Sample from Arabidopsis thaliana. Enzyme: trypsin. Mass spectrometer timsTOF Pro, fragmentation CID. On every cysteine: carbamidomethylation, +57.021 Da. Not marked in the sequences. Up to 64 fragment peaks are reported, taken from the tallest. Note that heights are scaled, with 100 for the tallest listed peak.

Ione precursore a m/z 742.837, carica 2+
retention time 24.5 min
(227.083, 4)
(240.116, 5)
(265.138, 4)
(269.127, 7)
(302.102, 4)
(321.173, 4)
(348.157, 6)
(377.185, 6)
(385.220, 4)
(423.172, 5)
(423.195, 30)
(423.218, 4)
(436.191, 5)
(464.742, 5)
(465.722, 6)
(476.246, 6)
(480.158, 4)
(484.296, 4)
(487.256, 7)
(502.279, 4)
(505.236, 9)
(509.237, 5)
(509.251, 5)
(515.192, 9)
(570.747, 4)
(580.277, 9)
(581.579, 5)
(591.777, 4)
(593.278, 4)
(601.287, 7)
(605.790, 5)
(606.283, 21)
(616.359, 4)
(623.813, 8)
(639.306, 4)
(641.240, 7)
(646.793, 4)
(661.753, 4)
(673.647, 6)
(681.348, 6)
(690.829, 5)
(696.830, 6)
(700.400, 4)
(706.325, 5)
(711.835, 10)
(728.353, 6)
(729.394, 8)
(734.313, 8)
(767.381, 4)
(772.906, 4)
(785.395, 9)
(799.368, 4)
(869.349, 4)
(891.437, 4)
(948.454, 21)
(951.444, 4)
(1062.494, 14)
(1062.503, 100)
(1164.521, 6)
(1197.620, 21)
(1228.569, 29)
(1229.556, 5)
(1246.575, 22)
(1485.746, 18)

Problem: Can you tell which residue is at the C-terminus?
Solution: Glycine, i.e. G.

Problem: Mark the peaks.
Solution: {"y4": 423.195, "b3": 385.220, "b4": 484.296, "b6": 728.353, "b7": 785.395, "b8": 948.454, "b9": 1062.494, "b10²⁺": 580.277, "b11": 1246.575, "y8-NH3": 869.349, "b2-NH3": 269.127, "b7-H2O": 767.381, "b8-H2O²⁺": 465.722, "b11-H2O": 1228.569, "b11-NH3": 1229.556, "p-NH3²⁺": 734.313, "int DEG": 302.102, "int PSY": 348.157}

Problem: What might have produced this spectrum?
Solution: ERVVDEGYNPSYG - confident

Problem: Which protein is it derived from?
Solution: Chaperone protein ClpC1, chloroplastic (CLPC1, Q9FI56), residues 852 to 864 (shared; other genes: 1).

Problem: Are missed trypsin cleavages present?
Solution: 1 skipped, after R2.

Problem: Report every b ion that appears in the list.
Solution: b3, b4, b6, b7, b8, b9, b10 and b11.

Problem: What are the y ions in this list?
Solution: y4.